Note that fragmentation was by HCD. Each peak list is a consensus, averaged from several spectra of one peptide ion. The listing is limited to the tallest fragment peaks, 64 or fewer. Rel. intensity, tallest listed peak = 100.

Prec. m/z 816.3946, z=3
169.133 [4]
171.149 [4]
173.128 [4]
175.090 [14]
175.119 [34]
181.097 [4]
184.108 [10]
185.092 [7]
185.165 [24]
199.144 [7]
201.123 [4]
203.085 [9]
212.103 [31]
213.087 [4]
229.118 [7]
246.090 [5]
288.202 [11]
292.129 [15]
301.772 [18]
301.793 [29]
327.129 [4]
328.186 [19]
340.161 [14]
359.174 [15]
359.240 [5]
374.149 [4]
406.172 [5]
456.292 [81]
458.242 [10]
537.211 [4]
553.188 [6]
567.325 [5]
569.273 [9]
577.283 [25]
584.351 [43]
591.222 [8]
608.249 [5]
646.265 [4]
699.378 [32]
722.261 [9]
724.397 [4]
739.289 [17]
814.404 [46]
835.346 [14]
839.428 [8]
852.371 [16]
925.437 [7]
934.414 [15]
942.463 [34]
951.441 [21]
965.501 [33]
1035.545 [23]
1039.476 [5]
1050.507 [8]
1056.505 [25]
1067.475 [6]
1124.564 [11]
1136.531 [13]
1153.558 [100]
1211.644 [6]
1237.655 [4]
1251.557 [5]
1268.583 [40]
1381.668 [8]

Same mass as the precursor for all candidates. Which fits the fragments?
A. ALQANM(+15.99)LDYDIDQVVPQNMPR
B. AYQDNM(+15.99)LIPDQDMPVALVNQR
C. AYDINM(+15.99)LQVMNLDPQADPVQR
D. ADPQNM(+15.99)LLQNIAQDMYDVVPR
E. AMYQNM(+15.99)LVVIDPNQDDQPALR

Option E, AMYQNM(+15.99)LVVIDPNQDDQPALR.

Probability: 99%
What each peak is: internal-VV-CO at 171.149, a(2) at 175.090, y(1) at 175.119, internal-PN-CO at 184.108, internal-DP-CO at 185.092, internal-VV at 199.144, internal-ID-CO at 201.123, b(2) at 203.085, internal-PN at 212.103, internal-DP at 213.087, internal-ID at 229.118, y(2) at 288.202, internal-YQ at 292.129, internal-DPN at 327.129, internal-VID at 328.186, internal-PNQ at 340.161, y(3) at 359.240, internal-YQN at 406.172, y(4) at 456.292, internal-MYQN at 537.211, y(5)-NH3 at 567.325, y(10)++ at 577.283, y(5) at 584.351, b(5)-NH3 at 591.222, b(5) at 608.249, y(6) at 699.378, y(7) at 814.404, y(8)-NH3 at 925.437, y(8) at 942.463, y(9)-NH3 at 1039.476, y(9) at 1056.505, y(10)-NH3 at 1136.531, y(10) at 1153.558, y(11)-NH3 at 1251.557, y(11) at 1268.583, y(12) at 1381.668